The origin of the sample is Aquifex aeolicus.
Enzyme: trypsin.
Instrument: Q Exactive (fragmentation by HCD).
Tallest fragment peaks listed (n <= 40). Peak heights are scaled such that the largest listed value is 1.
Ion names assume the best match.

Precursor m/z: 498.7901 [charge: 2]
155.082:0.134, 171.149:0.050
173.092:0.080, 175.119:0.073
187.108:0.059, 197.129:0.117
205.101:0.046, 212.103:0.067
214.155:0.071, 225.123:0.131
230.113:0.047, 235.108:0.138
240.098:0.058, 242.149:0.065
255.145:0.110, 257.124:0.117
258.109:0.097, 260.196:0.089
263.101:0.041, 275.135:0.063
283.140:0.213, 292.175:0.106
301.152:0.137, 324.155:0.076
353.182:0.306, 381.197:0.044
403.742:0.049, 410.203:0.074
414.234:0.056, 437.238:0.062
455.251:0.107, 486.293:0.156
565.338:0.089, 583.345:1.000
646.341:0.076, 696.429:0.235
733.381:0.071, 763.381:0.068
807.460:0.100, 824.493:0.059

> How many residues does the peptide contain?
The peptide is 9 residues long.

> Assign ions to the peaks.
y2 +LK = 260.20, y4 +PE = 486.29, y5 +P = 583.35, y5^2 = 292.18, y6 +L = 696.43, y7 +Q = 824.49, b2 +AT = 173.09, b3 +Q = 301.15, b4 +L = 414.23, y5-18 = 565.34, y7-17 = 807.46, y7-18^2 = 403.74, b2-18 = 155.08, b3-18 = 283.14, internal TQ-18 = 212.10, internal QL-28 = 214.16, internal TQ = 230.11, internal QL = 242.15, internal PPE = 324.16, internal LPPE = 437.24

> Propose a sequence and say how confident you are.
  ATQLPPELK, high

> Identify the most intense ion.
Ion y5 is the peak at m/z 583.345: the last 5 residues (PPELK), charge 1+.